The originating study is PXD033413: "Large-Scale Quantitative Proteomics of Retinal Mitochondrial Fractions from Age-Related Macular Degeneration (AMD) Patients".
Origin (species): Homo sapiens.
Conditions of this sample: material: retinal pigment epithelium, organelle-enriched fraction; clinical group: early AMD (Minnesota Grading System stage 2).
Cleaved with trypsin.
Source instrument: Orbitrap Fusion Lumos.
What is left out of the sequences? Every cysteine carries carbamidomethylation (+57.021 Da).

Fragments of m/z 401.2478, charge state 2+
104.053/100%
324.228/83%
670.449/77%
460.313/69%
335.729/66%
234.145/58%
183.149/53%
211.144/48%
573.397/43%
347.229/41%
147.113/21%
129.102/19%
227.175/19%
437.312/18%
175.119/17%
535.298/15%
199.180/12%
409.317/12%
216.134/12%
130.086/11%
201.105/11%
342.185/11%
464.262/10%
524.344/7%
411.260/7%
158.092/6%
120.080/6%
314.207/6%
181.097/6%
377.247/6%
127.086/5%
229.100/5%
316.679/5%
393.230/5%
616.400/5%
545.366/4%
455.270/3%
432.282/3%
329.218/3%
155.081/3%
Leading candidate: MPILISK (confidence 99%)
Modified residues: none
Chemical formula: C37H68N8O9S
Precursor mass error: -2.4 ppm
Explained intensity: 87%
Backbone bonds with an ion: 6 of 6
Peak annotations:
| m/z | ion |
|---|---|
| 104.053 | imm. M |
| 129.102 | y1-H2O |
| 130.086 | y1-NH3 |
| 147.113 | y1 |
| 183.149 | int. PI-CO |
| 199.180 | int. IL-CO |
| 201.105 | a2 |
| 211.144 | int. PI |
| 216.134 | y2-H2O |
| 227.175 | int. IL |
| 229.100 | b2 |
| 234.145 | y2 |
| 314.207 | int. LIS |
| 324.228 | int. PIL |
| 329.218 | y3-H2O |
| 335.729 | y6++ |
| 342.185 | b3 |
| 347.229 | y3 |
| 437.312 | int. PILI |
| 455.270 | b4 |
| 460.313 | y4 |
| 524.344 | int. PILIS |
| 573.397 | y5 |
| 670.449 | y6 |